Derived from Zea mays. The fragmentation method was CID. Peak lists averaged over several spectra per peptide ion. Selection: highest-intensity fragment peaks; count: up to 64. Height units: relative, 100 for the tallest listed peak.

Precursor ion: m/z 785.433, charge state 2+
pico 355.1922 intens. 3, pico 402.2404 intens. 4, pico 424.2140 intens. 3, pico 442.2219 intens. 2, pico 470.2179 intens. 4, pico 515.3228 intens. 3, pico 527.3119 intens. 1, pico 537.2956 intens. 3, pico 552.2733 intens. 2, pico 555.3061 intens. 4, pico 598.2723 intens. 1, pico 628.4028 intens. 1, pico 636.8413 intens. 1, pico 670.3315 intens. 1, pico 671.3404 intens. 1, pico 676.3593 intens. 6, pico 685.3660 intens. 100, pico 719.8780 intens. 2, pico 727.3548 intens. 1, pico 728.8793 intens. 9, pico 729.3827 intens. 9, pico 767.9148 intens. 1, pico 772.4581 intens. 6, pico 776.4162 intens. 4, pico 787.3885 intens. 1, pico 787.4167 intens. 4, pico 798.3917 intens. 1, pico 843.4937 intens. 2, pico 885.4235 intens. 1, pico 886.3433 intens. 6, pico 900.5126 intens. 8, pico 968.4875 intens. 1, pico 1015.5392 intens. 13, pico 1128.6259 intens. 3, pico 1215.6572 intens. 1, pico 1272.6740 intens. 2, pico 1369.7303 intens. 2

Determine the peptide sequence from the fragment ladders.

The precursor's neutral mass is 1568.851 Da, given m/z 785.433 and charge 2+.

y series, read from the C-terminus, beginning at water plus a proton (19.018):
y(n) 402.2404: +383.2226 = an unresolved gap
y(n) 515.3228: +113.0824 = L/I
y(n) 628.4028: +113.0800 = L/I
y(n) 772.4581: +144.0553 = a gap that fits G + S (order open)
y(n) 843.4937: +71.0356 = A
y(n) 900.5126: +57.0189 = G
y(n) 1015.5392: +115.0266 = tentatively D
y(n) 1128.6259: +113.0867 = L/I
y(n) 1215.6572: +87.0313 = S
y(n) 1272.6740: +57.0168 = G
y(n) 1369.7303: +97.0563 = P
How far from the last y ion to MH+? 200.13 = a gap that fits L/I + S, or T + V (order open)

b fragments, read from the N-terminus, starting with one proton (1.007):
b(n) 355.1922: +354.1849 = an unresolved gap
b(n) 442.2219: +87.0297 = S
b(n) 555.3061: +113.0842 = L/I
b(n) 670.3315: +115.0254 = tentatively D
b(n) 727.3548: +57.0233 = G
b(n) 798.3917: +71.0369 = A
b(n) 885.4235: +87.0318 = S

Given the precursor mass, the b ion at 885.4235 and the y ion at 628.4028 break bonds that are 57.04 apart: G

What the steps support is <200.13>PGSL<115.0254>GASGLL<383.2226>; they leave the rest open. Each L may be isoleucine.

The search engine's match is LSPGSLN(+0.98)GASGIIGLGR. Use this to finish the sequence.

200.13 Da is LS, whose residues add up to 200.116.
115.0254 Da is N(+0.98), whose residues add up to 115.027.
383.2226 Da is GLGR, whose residues add up to 383.228.
Calculated mass 1568.852 Da; observed 1568.851 Da.

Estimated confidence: almost certain
Peak identities: y15++ at 685.3660; y11 at 1015.5392; y16++ 13C at 729.3827; y16++ at 728.8793; y10 at 900.5126; y15-H2O++ at 676.3593; y8 at 772.4581; parent-H2O++ at 776.4162; internal PGSLN(+0.98) at 470.2179; b6 at 555.3061; y4 at 402.2404; y5 at 515.3228; y12 at 1128.6259; b6-H2O at 537.2956; b5-H2O at 424.2140; b4 at 355.1922; y9 at 843.4937; b5 at 442.2219; y14 at 1272.6740; y16-H2O++ at 719.8780; y15 at 1369.7303; b9 at 798.3917; y13 at 1215.6572; b8 at 727.3548; a6 at 527.3119; y14++ at 636.8413; b10 at 885.4235; b7 at 670.3315; y6 at 628.4028